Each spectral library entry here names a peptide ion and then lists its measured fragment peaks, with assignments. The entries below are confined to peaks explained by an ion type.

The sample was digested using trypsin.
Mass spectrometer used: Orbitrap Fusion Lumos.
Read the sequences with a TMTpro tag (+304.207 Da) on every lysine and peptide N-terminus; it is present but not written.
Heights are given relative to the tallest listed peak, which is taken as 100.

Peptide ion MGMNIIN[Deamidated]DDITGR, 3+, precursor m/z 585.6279
  305.214,4 tag ion
  316.161,5 y3-NH3
  333.187,5 y3
  346.086,8 internal-N[Deamidated]DD
  408.259,3 a1
  436.253,12 b1
  446.270,22 y4
  459.171,4 internal-IN[Deamidated]DD
  493.275,37 b2
  561.297,19 y5
  596.318,7 a3
  624.314,34 b3
  676.323,22 y6
  710.364,13 a4
  738.357,100 b4
  773.339,3 y7-H2O
  774.324,11 y7-NH3
  791.350,84 y7
  823.445,8 a5
  851.440,23 b5
  886.426,3 y8-H2O
  904.434,35 y8
ID confidence: firm

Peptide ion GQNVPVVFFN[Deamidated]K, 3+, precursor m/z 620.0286
  120.081,41 imm F
  296.197,19 internal-VPV
  305.215,22 tag ion
  362.237,14 b1
  451.321,72 y1
  490.293,16 b2
  566.350,53 y2
  604.336,99 b3
  703.404,100 b4
  713.412,58 y3
  860.482,32 y4
ID confidence: firm